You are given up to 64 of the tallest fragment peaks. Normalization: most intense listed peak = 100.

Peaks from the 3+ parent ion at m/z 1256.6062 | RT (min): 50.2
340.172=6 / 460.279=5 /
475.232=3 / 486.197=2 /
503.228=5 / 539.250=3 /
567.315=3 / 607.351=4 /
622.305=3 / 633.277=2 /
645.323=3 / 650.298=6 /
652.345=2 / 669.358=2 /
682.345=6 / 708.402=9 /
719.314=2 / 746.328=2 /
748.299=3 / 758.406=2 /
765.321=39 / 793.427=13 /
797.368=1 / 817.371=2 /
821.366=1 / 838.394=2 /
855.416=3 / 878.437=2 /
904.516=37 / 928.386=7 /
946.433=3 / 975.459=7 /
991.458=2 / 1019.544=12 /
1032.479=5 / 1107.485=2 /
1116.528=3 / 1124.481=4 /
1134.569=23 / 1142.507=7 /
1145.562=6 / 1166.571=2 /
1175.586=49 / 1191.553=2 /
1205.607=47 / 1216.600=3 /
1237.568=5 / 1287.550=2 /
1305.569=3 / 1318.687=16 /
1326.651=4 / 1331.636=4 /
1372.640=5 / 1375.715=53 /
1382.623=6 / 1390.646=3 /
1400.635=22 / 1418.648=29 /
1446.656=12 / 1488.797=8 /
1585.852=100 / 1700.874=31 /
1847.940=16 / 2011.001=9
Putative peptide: INGLDGVGEGN[Deamidated]DLYPGGQYFDPLGLADDPVTFAELK (good) or IN[Deamidated]GLDGVGEGNDLYPGGQYFDPLGLADDPVTFAELK (speculative)
Mods: deamidation on N11
Molecular formula: C170H251N39O58
Monoisotopic mass: 3766.7890 Da
Share of listed intensity explained: 77%
Protein: Chlorophyll a-b binding protein 3, chloroplastic (LHCB3, Q9S7M0)
Position in protein: 175-210
Protein's organism: Arabidopsis thaliana
Identified fragments, taking the likeliest candidate:
340.172=6 [none] / 460.279=5 [y4] /
475.232=3 [none] / 486.197=2 [none] /
503.228=5 [internal PGGQY] / 539.250=3 [none] /
567.315=3 [internal PLGLAD] / 607.351=4 [y5] /
622.305=3 [none] / 633.277=2 [none] /
645.323=3 [internal PVTFAE] / 650.298=6 [internal PGGQYF] /
652.345=2 [none] / 669.358=2 [b7] /
682.345=6 [none] / 708.402=9 [y6] /
719.314=2 [none] / 746.328=2 [none] /
748.299=3 [none] / 758.406=2 [none] /
765.321=39 [none] / 793.427=13 [y15^2] /
797.368=1 [none] / 817.371=2 [none] /
821.366=1 [none] / 838.394=2 [b9-NH3] /
855.416=3 [b9] / 878.437=2 [none] /
904.516=37 [y8] / 928.386=7 [none] /
946.433=3 [none] / 975.459=7 [none] /
991.458=2 [none] / 1019.544=12 [y9] /
1032.479=5 [none] / 1107.485=2 [none] /
1116.528=3 [none] / 1124.481=4 [b12-H2O] /
1134.569=23 [y10] / 1142.507=7 [b12] /
1145.562=6 [none] / 1166.571=2 [y22-H2O^2] /
1175.586=49 [y22^2] / 1191.553=2 [none] /
1205.607=47 [y11] / 1216.600=3 [none] /
1237.568=5 [b13-H2O] / 1287.550=2 [none] /
1305.569=3 [none] / 1318.687=16 [y12] /
1326.651=4 [none] / 1331.636=4 [none] /
1372.640=5 [none] / 1375.715=53 [y13] /
1382.623=6 [none] / 1390.646=3 [a14] /
1400.635=22 [b14-H2O] / 1418.648=29 [b14] /
1446.656=12 [none] / 1488.797=8 [y14] /
1585.852=100 [y15] / 1700.874=31 [y16] /
1847.940=16 [y17] / 2011.001=9 [y18]

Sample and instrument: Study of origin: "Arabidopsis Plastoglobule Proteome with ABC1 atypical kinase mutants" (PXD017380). This one is from Arabidopsis thaliana. Conditions of this sample: strain: Col-0; time: 2.5 weeks growth; medium: soil, 16 hour photoperiod. The digest was prepared with trypsin. MS used: Q Exactive.